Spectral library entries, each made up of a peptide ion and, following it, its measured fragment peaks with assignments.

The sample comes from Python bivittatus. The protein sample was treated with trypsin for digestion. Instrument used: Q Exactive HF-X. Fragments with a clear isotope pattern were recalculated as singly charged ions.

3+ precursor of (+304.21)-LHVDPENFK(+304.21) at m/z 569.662
110.072   55% immonium H / 120.081   6% immonium F / 136.076   3% / 175.119   4% /
185.092   4% int DP-CO / 195.076   1% / 196.060   1% / 199.108   15% int PE-CO /
209.140   2% int HV-CO / 213.087   4% int DP / 227.103   16% int PE / 230.170   7% /
232.177   1% / 233.180   3% / 234.123   3% / 237.134   3% int HV /
244.093   1% int EN / 304.230   1% / 305.214   15% whole tag / 313.150   1% /
322.241   2% / 323.225   4% / 324.119   1% int DPE-H2O / 334.151   3% /
341.145   11% int PEN / 342.130   5% int DPE / 352.161   7% int HVD / 376.252   1% /
384.728   2% / 388.288   7% / 390.303   12% a1+ / 417.295   1% /
418.298   72% b1+ / 450.317   1% / 451.320   39% y1+ / 456.173   1% int DPEN /
460.219   2% / 460.762   2% y5-H2O++ / 461.304   2% / 488.215   2% int PENF /
511.368   2% / 527.362   25% a2+ / 555.357   93% b2+ / 598.388   24% y2+ /
608.316   2% / 608.373   2% / 610.353   2% / 612.327   1% /
626.431   7% a3+ / 651.309   2% / 654.426   13% b3+ / 678.378   2% /
695.405   4% y3-NH3+ / 712.432   25% y3+ / 722.347   2% / 723.398   2% /
751.441   2% b4-H2O+ / 769.452   100% b4+ / 777.388   2% / 780.399   1% /
783.409   2% / 823.464   3% y4-H2O+ / 824.448   4% y4-NH3+ / 841.474   9% y4+ /
852.442   5% / 866.505   3% b5+ / 902.504   1% / 903.492   2% /
921.499   6% y5-NH3+ / 938.526   22% y5+ / 967.553   3% a6+ / 977.494   2% /
977.538   1% b6-H2O+ / 978.494   4% / 980.506   1% / 981.502   2% /
982.505   2% / 983.511   5% / 995.548   5% b6+ / 1036.528   1% y6-NH3+ /
1053.554   2% y6+ / 1109.594   3% b7+ / 1138.631   9% / 1227.665   1%
How sure: near certain

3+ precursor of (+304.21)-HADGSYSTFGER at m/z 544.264
110.072   38% immonium H / 112.087   4% immonium R-NH3 / 115.087   2% / 116.071   5% /
119.050   4% / 120.081   13% immonium F / 122.072   4% / 136.076   76% immonium Y /
141.066   2% / 143.082   2% / 145.061   2% int GS / 157.108   2% y1-H2O+ /
158.092   11% y1-NH3+ / 159.077   4% int AD-CO / 161.092   2% int ST-CO / 171.077   2% int ST-H2O /
173.056   2% int DG / 175.119   35% y1+ / 178.087   2% / 187.071   11% int AD /
189.087   2% int ST / 193.109   2% / 199.646   2% / 205.097   4% int FG /
207.142   2% / 207.643   85% / 209.103   2% / 214.082   2% /
221.103   2% / 221.129   6% / 221.138   2% / 221.640   98% b1++ /
223.108   12% int SY-CO / 226.119   2% / 230.170   4% / 232.093   2% /
233.092   2% int SY-H2O / 233.181   2% / 242.077   3% / 243.161   5% /
244.093   3% int ADG / 251.101   5% int SY / 269.124   4% / 287.135   3% y2-NH3+ /
305.214   16% whole tag / 313.114   3% / 318.145   3% / 323.225   8% /
326.146   5% / 334.140   6% int FGE / 334.178   3% b4-H2O++ / 344.156   13% y3-NH3+ /
354.694   3% / 361.183   23% y3+ / 377.193   2% / 393.177   2% int STFG /
414.279   23% a1+ / 441.271   2% / 442.273   76% b1+ / 445.228   5% /
451.320   2% / 473.215   2% / 485.316   2% a2+ / 491.225   12% y4-NH3+ /
493.736   2% / 508.252   36% y4+ / 511.748   2% b7++ / 513.310   31% b2+ /
554.263   3% / 565.274   2% / 591.289   3% y5-H2O+ / 592.273   3% y5-NH3+ /
609.299   44% y5+ / 628.337   87% b3+ / 652.304   2% / 660.311   6% /
662.410   2% / 678.322   5% y6-H2O+ / 679.306   3% y6-NH3+ / 685.359   68% b4+ /
696.331   100% y6+ / 726.385   18% / 736.370   14% / 744.396   28% a5+ /
754.380   85% b5-H2O+ / 772.390   46% b5+ / 841.382   4% y7-H2O+ / 859.394   39% y7+ /
871.439   5% / 907.459   9% / 917.445   6% b6-H2O+ / 946.426   17% y8+ /
959.422   2% / 985.436   9% y9-H2O+ / 1003.448   42% y9+ / 1004.477   7% b7-H2O+ /
1100.460   5% y10-H2O+ / 1118.476   20% y10+ / 1171.505   2% y11-H2O+ / 1189.512   14% y11+
How sure: near certain

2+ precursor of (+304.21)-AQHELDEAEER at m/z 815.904
110.072   2% immonium H / 112.087   1% immonium R-NH3 / 175.119   11% y1+ / 179.170   2% /
210.938   1% / 210.944   1% / 230.170   2% / 233.180   5% /
300.462   1% / 304.161   13% y2+ / 305.214   3% whole tag / 323.225   1% /
348.257   2% a1+ / 376.252   10% b1+ / 386.210   2% / 476.315   1% a2+ /
504.241   9% y4+ / 504.310   6% b2+ / 564.787   2% / 613.374   3% a3+ /
615.272   2% y5-H2O+ / 633.284   24% y5+ / 641.368   3% b3+ / 664.826   2% /
748.310   4% y6+ / 770.411   2% b4+ / 771.413   2% / 807.396   4% prec-NH3++ /
861.396   3% y7+ / 862.397   3% y7+ M+1 / 967.429   1% / 990.440   1% y8+ /
991.437   3% / 998.522   13% b6+ / 1128.494   8% / 1128.571   1% /
1167.509   2% / 1198.600   3% b8+ / 1238.538   3% y10-NH3+ / 1256.561   4% /
1296.551   2% / 1327.590   3% / 1328.641   2% / 1399.632   5% /
1410.627   3% / 1452.656   3% / 1453.639   12% / 1457.674   2% /
1458.656   3% / 1470.665   91% / 1475.682   33% / 1477.728   1% /
1498.655   6% / 1503.680   1% / 1631.799   100%
How sure: near certain

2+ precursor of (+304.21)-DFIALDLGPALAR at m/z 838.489
110.072   4% / 112.087   2% immonium R-NH3 / 115.087   1% / 116.071   1% /
120.081   6% immonium F / 136.076   3% / 155.070   4% / 155.081   1% int GP /
157.109   1% y1-H2O+ / 158.092   2% y1-NH3+ / 169.097   3% int PA / 175.119   18% y1+ /
185.129   1% int IA / 226.119   3% int GPA / 229.129   2% y2-NH3+ / 230.170   7% /
232.177   2% / 233.180   4% / 246.156   2% y2+ / 282.181   2% int PAL /
300.155   1% int ALD / 305.214   6% whole tag / 311.208   1% / 323.225   4% /
339.203   2% int LGPA / 342.214   2% y3-NH3+ / 348.256   1% / 353.219   1% int PALA /
359.240   1% y3+ / 388.288   2% / 418.299   2% / 420.241   25% b1+ /
424.292   2% / 432.761   2% / 451.320   6% / 452.287   1% /
490.275   1% / 510.304   2% y5-NH3+ / 523.324   1% / 527.330   3% y5+ /
539.316   5% a2+ / 565.361   2% / 567.308   12% b2+ / 584.352   8% y6+ /
652.398   4% a3+ / 680.394   13% b3+ / 689.452   1% / 697.436   87% y7+ /
723.435   1% a4+ / 751.431   14% b4+ / 795.435   2% y8-NH3+ / 802.535   2% /
812.462   8% y8+ / 864.515   5% b5+ / 925.546   6% y9+ / 979.542   25% b6+ /
996.584   16% y10+ / 1075.694   2% / 1092.627   5% b7+ / 1109.667   8% y11+ /
1149.647   9% b8+ / 1246.702   1% b9+ / 1256.736   37% y12+ / 1317.735   1% b10+ /
1354.740   2% / 1371.766   5% / 1422.844   2% / 1443.795   4% /
1446.804   4% / 1497.812   9% / 1499.819   9% / 1503.834   3% /
1514.832   82% / 1518.846   95% / 1543.832   13% / 1657.961   3% /
1675.970   100% prec+
How sure: near certain

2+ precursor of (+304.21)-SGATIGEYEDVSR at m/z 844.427
110.072   1% / 112.087   1% immonium R-NH3 / 136.076   3% immonium Y / 158.092   2% y1-NH3+ /
175.119   9% y1+ / 230.170   4% / 233.180   2% / 245.125   2% y2-NH3+ /
262.151   2% y2+ / 305.215   3% whole tag / 323.225   1% / 343.209   1% y3-H2O+ /
361.220   23% y3+ / 364.251   1% a1+ / 392.247   5% b1+ / 408.141   2% int YED /
449.268   2% b2+ / 459.219   1% y4-NH3+ / 476.247   6% y4+ / 492.310   2% a3+ /
520.306   4% b3+ / 603.342   1% b4-H2O+ / 621.353   6% b4+ / 706.442   1% a5+ /
716.428   2% b5-H2O+ / 734.438   6% b5+ / 768.353   3% y6+ / 769.356   4% /
791.459   3% b6+ / 920.502   3% b7+ / 921.505   4% / 954.416   2% y8+ /
955.420   4% / 1068.503   3% / 1083.566   1% b8+ / 1169.553   3% /
1213.611   2% / 1240.589   2% / 1297.611   5% / 1328.637   6% /
1384.642   3% / 1456.678   3% / 1459.688   3% / 1483.684   1% /
1488.697   2% / 1497.703   1% / 1510.693   6% / 1514.708   10% /
1527.711   41% / 1532.728   62% / 1555.707   1% / 1557.714   3% /
1561.723   2% / 1644.822   2% / 1670.839   6% / 1688.849   100%
How sure: near certain